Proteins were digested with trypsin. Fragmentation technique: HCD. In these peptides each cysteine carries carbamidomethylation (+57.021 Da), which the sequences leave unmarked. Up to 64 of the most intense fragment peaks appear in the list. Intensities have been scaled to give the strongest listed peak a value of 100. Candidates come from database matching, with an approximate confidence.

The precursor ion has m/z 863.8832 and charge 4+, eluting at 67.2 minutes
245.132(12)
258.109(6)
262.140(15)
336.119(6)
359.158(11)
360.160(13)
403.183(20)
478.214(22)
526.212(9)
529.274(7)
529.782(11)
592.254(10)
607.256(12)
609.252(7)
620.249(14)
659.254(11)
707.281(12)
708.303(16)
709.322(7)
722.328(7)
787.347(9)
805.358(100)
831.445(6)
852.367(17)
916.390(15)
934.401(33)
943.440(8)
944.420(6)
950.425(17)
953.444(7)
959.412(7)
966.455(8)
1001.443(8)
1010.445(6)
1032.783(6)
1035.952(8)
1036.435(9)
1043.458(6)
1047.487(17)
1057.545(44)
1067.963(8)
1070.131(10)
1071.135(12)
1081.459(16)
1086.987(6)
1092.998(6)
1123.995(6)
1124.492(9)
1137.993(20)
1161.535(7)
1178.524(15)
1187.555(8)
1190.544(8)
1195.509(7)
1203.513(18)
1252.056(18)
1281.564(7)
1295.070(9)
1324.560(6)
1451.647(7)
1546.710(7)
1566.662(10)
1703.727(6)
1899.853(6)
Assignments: 245.13 = b2 | 262.14 = y2 | 336.12 = internal DYG | 360.16 = b3 | 403.18 = y7++ | 478.21 = y4 | 526.21 = internal HDCL | 607.26 = y5 | 659.25 = internal PTESED | 708.30 = y6 | 722.33 = internal PVHDCL | 787.35 = y7-H2O | 805.36 = y7 | 852.37 = y14++ | 916.39 = y8-H2O | 934.40 = y8 | 950.43 = y16++ | 1001.44 = b17++ | 1043.46 = y17++ | 1047.49 = y9 | 1070.13 = y27+++ | 1081.46 = b18++ | 1086.99 = y18++ | 1137.99 = b19++ | 1178.52 = y10 | 1203.51 = b20++ | 1295.07 = y22++ | 1451.65 = y12 | 1566.66 = y13 | 1703.73 = y14 | 1899.85 = y16
Best hit: LMDYGFHSPTMSWPVHDCLMIEPTESEDK - very strong
Formula: C151H222N36O49S4 | Calculated mass: 3451.4869 Da | Share of listed intensity explained: 61% | Bonds covered: 18 of 28 | Measured neutral mass: 3451.504 Da | Order not shown by the fragments: L1-M2, Y4-H7, S8-M11, P14-V15, S26-E27, D28-K29